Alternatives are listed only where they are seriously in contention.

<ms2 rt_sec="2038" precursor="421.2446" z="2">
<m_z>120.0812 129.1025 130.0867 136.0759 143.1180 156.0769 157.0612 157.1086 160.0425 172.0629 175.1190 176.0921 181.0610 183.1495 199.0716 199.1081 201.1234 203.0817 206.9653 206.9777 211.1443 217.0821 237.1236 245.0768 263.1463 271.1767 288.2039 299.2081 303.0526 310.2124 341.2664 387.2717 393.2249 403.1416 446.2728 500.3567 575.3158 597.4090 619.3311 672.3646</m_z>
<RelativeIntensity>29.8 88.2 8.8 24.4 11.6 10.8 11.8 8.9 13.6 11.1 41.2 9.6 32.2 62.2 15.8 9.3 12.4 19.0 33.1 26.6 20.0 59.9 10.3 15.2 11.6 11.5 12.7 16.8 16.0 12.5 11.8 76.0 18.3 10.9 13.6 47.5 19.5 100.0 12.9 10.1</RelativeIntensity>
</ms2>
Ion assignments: 175.1190: y1 | 288.2039: y2 | 387.2717: y3 | 500.3567: y4 | 597.4090: y5 | 299.2081: y5++ | 245.0768: b2 | 157.1086: y1-H2O | 271.1767: y2-NH3 | 217.0821: a2 | 310.2124: PIV internal
Hits:
- DEPIVLR [99%]
Mods: none; Elemental formula: C37H64N10O12; Error: +4.9 ppm; Matched intensity: 41%; Bonds covered: 5 of 6; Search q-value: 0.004; Protein match: Cell migration-inducing and hyaluronan-binding protein (CEMIP, Q8WUJ3); Location: 89-95; Taxon: Homo sapiens; Measured neutral mass: 840.475 Da; Cleavage: one end was not made by the enzyme; Stretches of unproven order: D1-E2

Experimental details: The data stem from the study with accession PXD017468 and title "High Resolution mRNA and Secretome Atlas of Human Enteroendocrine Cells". The sample analysed here came from Homo sapiens. Sample conditions: material: organoid conditioned medium; treatment: forskolin; dose: 10 µM; time: 24 h secretion after 5 days differentiation; extract: 10 kDa filtrate, endogenous peptides. Protein digestion was performed with trypsin. Mass spectrometer: Q Exactive HF. Fragmentation method: HCD.